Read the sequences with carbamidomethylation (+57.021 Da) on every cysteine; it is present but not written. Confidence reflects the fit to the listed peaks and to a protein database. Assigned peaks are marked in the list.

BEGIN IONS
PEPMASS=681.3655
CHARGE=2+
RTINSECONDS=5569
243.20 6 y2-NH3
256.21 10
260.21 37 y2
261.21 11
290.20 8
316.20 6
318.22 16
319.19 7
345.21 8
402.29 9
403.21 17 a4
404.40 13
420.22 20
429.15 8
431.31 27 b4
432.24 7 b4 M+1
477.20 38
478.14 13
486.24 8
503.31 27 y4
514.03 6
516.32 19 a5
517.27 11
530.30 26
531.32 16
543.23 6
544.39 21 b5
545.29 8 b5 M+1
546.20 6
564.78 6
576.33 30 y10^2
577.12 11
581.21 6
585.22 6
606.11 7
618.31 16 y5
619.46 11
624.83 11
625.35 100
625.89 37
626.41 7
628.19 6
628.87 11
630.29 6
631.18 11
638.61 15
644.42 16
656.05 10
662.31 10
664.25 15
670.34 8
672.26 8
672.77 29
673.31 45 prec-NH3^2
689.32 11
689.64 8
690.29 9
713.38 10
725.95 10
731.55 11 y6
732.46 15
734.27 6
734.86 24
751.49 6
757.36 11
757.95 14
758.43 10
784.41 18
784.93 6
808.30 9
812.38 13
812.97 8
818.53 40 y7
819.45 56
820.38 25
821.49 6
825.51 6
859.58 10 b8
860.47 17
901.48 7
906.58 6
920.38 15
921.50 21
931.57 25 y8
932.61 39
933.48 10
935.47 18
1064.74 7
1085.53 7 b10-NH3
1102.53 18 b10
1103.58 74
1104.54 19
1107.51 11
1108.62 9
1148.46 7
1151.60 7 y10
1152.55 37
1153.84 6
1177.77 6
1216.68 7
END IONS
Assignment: LPGYLSLDQDLK
ID confidence: high, 99%
PTMs: none
Matched intensity: 24%
Bond coverage: 7 of 11
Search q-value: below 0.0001
Stretches of unproven order: L1-P2, G3-Y4, Q9-D10, L11-K12

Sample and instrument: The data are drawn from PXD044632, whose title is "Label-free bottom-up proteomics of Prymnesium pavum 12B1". The sample originates from Prymnesium parvum. Sample details: strain: 12B1; material: lyophilized cell pellet; extract: tryptic peptides (urea/SDS lysate). Proteins were subjected to digestion with trypsin. The fragmentation method was CID, and the measurements were made on Orbitrap Fusion. Low-resolution MS/MS; allow 0.5 m/z on fragment masses.